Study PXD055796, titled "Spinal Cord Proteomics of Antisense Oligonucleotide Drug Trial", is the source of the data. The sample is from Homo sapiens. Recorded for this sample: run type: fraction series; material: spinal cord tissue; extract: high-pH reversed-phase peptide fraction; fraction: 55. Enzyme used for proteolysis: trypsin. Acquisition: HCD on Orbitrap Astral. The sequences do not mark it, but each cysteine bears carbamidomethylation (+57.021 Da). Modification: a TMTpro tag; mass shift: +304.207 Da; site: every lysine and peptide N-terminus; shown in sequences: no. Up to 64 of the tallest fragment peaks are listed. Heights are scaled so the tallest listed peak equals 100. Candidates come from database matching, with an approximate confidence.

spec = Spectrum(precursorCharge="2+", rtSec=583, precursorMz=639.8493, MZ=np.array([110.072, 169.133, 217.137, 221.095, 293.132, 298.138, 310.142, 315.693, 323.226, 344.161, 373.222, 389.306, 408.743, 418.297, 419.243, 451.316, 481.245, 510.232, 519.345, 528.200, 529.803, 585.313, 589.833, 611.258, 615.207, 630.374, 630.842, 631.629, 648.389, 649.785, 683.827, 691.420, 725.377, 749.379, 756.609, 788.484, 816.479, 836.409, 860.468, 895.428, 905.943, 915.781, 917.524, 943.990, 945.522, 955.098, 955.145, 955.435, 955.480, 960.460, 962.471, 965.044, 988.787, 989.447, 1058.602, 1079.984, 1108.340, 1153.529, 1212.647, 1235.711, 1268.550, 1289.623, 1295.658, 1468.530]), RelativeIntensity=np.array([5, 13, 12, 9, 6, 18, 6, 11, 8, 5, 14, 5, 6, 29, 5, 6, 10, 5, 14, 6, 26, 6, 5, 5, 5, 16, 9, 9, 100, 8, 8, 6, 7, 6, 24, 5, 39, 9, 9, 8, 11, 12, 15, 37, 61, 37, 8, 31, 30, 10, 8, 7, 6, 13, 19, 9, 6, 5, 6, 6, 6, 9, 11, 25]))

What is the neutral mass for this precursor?
The value is 1277.684 Da, the product of (m/z − 1.00728) and 2.

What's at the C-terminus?
Alanine (A).

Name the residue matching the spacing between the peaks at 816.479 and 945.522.
The spacing comes out at 129.043. That corresponds to glutamate (E), residue mass 129.043.

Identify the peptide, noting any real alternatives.
ITEPAEIMA
ID confidence: very strong, 99%

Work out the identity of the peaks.
y2	221.10
internal EPA	298.14
b1	418.30
b2	519.35
b3-H2O	630.37
precursor-H2O++	630.84
b3	648.39
a5	788.48
b5	816.48
a6	917.52
b6	945.52
b7	1058.60

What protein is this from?
Adenylyl cyclase-associated protein 2 (CAP2, P40123), residues 469 to 477.